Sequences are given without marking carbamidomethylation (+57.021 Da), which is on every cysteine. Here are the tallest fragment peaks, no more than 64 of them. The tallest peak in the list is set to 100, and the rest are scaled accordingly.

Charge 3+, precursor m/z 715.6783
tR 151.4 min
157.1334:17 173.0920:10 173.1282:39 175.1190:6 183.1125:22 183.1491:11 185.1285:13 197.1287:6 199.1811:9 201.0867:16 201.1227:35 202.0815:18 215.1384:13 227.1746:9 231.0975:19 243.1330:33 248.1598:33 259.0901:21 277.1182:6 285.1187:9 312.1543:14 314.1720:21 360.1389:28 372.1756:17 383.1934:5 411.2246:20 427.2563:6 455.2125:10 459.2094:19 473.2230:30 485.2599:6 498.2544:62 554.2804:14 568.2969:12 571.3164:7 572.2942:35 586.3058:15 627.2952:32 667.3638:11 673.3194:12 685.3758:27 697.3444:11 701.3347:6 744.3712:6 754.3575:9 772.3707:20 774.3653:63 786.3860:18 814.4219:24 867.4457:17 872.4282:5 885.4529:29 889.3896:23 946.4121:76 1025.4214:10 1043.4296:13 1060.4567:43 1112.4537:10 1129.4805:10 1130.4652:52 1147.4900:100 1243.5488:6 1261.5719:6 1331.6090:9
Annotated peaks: 248.1598 (y2 +TK); 411.2246 (y3 +Y); 498.2544 (y4 +S); 627.2952 (y5 +E); 774.3653 (y6 +F); 889.3896 (y7 +D); 946.4121 (y8 +G); 1060.4567 (y9 +N); 1147.4900 (y10 +S); 1331.6090 (y12 +AI); 201.1227 (b2 +VT); 459.2094 (b4 +EQ[Deamidated]); 572.2942 (b5 +L); 685.3758 (b6 +I); 814.4219 (b7 +E); 885.4529 (b8 +A); 1043.4296 (y9-NH3); 1129.4805 (y10-H2O); 1130.4652 (y10-NH3); 1243.5488 (y11-NH3); 183.1125 (b2-H2O); 312.1543 (b3-H2O); 554.2804 (b5-H2O); 667.3638 (b6-H2O); 867.4457 (b8-H2O); 173.1282 (a2); 157.1334 (internal-AI-CO); 173.0920 (internal-EA-CO); 185.1285 (internal-AI); 199.1811 (internal-LI-CO); 201.0867 (internal-EA); 202.0815 (internal-SN); 215.1384 (internal-Q[Deamidated]L-CO); 227.1746 (internal-LI); 231.0975 (internal-TE); 243.1330 (internal-Q[Deamidated]L); 259.0901 (internal-EQ[Deamidated]); 277.1182 (internal-FE); 314.1720 (internal-IEA); 360.1389 (internal-TEQ[Deamidated]); 372.1756 (internal-EQ[Deamidated]L); 427.2563 (internal-LIEA); 473.2230 (internal-TEQ[Deamidated]L); 485.2599 (internal-EQ[Deamidated]LI)
Sequence: VTEQ[Deamidated]LIEAISNGDFESYTK
Match confidence: firm, 99%
Monoisotopic mass: 2144.0161 Da
Bonds covered: 15 of 18
From protein: Calcium/calmodulin-dependent protein kinase type II subunit alpha (Camk2a, P11798)
Species: Mus musculus
Neutral mass: 2144.013 Da
Residues whose order the peaks leave open: V1-T2, E3-Q4, T18-K19

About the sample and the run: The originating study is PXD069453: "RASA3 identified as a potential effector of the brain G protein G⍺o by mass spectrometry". The sample was prepared from Mus musculus. Conditions of this sample: material: whole brain lysate immunoprecipitate; treatment: anti-Gαo IP, GDP; dose: 100 µM nucleotide; extract: gel plug in-gel tryptic digest. Proteolysis was carried out with trypsin. MS/MS acquired on Q Exactive Plus.